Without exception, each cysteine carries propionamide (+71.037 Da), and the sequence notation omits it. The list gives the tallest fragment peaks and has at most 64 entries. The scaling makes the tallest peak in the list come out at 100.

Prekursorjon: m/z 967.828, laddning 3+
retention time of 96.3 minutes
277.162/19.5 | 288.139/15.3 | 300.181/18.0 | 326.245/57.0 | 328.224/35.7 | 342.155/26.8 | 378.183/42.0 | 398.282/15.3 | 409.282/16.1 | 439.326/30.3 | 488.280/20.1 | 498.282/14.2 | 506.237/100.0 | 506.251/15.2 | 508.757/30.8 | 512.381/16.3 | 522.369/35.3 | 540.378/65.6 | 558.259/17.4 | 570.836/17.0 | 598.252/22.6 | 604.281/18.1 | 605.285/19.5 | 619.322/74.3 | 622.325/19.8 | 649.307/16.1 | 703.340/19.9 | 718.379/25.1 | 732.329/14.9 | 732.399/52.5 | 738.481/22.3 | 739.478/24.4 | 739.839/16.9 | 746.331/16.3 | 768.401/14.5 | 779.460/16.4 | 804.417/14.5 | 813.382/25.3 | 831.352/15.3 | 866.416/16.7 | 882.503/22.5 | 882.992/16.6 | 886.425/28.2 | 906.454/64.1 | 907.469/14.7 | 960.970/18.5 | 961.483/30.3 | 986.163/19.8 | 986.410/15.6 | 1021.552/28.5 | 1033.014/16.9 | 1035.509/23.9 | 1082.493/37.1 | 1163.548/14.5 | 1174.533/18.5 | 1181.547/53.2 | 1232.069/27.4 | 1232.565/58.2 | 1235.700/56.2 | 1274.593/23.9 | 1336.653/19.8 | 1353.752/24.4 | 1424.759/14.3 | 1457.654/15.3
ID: VILITPTPLCETAWEEQCIIQGCK (90%)
PTMs: only the fixed ones; Theoretical neutral mass: 2900.4486 Da; Share of listed intensity explained: 50%; Backbone bonds with an ion: 11 of 23; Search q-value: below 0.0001; Species: Homo sapiens
Peaks accounted for:
mz,ion
506.24,y(4)
619.32,y(5)
540.38,b(5)
906.45,y(7)
1232.57,y(20) 2+ 13C
326.25,b(3)
1181.55,y(19) 2+
732.40,y(6)
378.18,y(3)
1082.49,y(17) 2+
328.22,int LIT
522.37,b(5)-H2O
439.33,b(4)
1232.07,y(20) 2+
1274.59,y(10)-H2O
738.48,b(7)
1336.65,y(22)-NH3 2+
739.84,y(11) 2+
512.38,a(5)
288.14,int LC
1163.55,y(9)

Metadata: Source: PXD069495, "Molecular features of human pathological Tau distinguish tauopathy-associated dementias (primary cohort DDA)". Sample: Homo sapiens. The sample: material: cerebral cortex; clinical group: Alzheimer disease; extract: sarkosyl-insoluble fraction. Digestion protease: trypsin. The spectra were recorded on timsTOF Pro.